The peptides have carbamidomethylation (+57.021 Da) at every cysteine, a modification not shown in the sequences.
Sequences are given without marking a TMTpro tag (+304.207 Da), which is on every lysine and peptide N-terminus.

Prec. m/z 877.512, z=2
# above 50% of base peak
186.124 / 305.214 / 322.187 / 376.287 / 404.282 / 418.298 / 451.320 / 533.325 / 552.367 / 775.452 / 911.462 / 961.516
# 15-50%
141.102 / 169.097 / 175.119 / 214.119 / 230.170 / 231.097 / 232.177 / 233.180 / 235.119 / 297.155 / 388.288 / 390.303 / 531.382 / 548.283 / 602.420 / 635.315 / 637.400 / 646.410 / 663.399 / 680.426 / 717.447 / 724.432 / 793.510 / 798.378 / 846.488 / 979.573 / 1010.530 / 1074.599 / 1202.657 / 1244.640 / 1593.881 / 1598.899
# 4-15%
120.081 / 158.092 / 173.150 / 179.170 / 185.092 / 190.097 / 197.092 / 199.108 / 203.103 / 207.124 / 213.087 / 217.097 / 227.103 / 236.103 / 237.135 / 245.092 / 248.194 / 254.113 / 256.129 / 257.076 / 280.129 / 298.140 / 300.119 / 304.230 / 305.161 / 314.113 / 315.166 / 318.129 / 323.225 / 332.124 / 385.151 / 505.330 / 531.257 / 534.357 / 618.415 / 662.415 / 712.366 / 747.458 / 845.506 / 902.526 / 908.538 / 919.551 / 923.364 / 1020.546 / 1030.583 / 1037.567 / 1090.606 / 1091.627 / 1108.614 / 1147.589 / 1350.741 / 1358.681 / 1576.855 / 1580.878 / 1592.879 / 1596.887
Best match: VELEADLQTK, firm
Mods: only the fixed ones; Monoisotopic mass: 1753.0119 Da; Cleavages seen: 9 of 9; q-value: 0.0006; Observed mass: 1753.009 Da
What each peak is: 451.320 y(1); 552.367 y(2); 680.426 y(3); 793.510 y(4); 908.538 y(5); 979.573 y(6); 1108.614 y(7); 1350.741 y(9); 404.282 b(1); 533.325 b(2); 646.410 b(3); 775.452 b(4); 846.488 b(5); 961.516 b(6); 1074.599 b(7); 1202.657 b(8); 534.357 y(2)-18; 662.415 y(3)-18; 663.399 y(3)-17; 1090.606 y(7)-18; 376.287 a(1); 505.330 a(2); 618.415 a(3); 747.458 a(4); 305.214 whole tag

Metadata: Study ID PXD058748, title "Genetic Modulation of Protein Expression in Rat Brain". Sample origin: Rattus norvegicus. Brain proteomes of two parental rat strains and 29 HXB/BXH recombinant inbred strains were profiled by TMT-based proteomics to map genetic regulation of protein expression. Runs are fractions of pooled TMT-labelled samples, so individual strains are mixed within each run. Sample conditions: material: whole brain. The peptides result from digestion with trypsin. Setup: Orbitrap Fusion, HCD.